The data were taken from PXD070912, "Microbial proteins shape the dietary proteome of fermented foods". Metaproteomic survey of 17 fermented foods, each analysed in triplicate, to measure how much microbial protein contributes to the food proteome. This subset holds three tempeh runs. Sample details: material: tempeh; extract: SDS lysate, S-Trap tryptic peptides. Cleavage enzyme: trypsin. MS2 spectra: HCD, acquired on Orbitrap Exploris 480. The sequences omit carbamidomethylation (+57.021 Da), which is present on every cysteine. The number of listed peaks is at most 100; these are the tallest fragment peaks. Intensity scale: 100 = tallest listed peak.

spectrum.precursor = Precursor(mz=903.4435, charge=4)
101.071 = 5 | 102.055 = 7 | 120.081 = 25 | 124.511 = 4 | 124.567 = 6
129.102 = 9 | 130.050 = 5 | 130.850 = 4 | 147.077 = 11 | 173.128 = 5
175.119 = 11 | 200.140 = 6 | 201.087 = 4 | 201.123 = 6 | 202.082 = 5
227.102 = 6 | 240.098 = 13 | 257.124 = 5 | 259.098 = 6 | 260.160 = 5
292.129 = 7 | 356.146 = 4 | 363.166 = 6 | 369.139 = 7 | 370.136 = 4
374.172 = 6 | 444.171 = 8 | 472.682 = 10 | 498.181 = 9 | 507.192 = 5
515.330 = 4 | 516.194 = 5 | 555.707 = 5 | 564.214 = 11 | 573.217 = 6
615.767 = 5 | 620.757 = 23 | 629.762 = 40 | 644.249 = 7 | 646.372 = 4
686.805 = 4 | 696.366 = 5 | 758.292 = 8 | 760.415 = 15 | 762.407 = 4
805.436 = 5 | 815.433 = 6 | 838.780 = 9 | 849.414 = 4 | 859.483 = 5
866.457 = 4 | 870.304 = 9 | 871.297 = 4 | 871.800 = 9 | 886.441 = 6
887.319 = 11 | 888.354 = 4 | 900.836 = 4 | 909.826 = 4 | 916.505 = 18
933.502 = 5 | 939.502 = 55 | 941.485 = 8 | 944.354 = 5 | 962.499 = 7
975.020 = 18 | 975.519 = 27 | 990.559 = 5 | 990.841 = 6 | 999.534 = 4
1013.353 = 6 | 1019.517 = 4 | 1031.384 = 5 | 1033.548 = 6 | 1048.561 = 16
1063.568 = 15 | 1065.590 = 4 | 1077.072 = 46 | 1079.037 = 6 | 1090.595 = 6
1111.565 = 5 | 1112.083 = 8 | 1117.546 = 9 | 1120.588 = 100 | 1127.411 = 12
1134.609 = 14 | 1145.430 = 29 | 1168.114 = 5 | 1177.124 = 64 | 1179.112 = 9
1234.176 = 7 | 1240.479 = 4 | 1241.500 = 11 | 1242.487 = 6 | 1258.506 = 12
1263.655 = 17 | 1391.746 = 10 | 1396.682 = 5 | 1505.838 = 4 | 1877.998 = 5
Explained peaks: [(175.119, "y_1"), (515.330, "y_4"), (646.372, "y_5"), (760.415, "y_6"), (859.483, "y_7"), (916.505, "y_8"), (1063.568, "y_9"), (1134.609, "y_10"), (1263.655, "y_11"), (1391.746, "y_12"), (1877.998, "y_16"), (939.502, "y_16++"), (975.020, "y_17++"), (1048.561, "y_18++"), (1077.072, "y_19++"), (1120.588, "y_20++"), (1177.124, "y_21++"), (257.124, "b_2"), (644.249, "b_5"), (758.292, "b_6"), (944.354, "b_8"), (1031.384, "b_9"), (1145.430, "b_10"), (1258.506, "b_11"), (1111.565, "y_20-H2O++"), (1112.083, "y_20-NH3++"), (1168.114, "y_21-H2O++"), (240.098, "b_2-NH3"), (369.139, "b_3-NH3"), (498.181, "b_4-NH3"), (870.304, "b_7-NH3"), (1127.411, "b_10-H2O"), (1241.500, "b_11-NH3"), (101.071, "a_1"), (173.128, "internal LS-CO"), (201.087, "internal EA"), (201.123, "internal LS"), (202.082, "internal SN"), (227.102, "internal PE"), (292.129, "internal SGF"), (363.166, "internal SGFA"), (374.172, "internal PEF"), (516.194, "internal QEEE"), (102.055, "immonium E"), (120.081, "immonium F"), (975.519, "y_17++ iso1")]
Assignment: QQEEENEGSNILSGFAPEFLKEAFGVNMQIVR (near certain, 99%)
Modifications: none
Molecular formula: C158H244N42O53S
Calculated mass: 3609.7410 Da
Bond coverage: 22 of 31
Measured neutral mass: 3609.745 Da
Order taken from the database: E7-G8, P17-L20, Q29-V31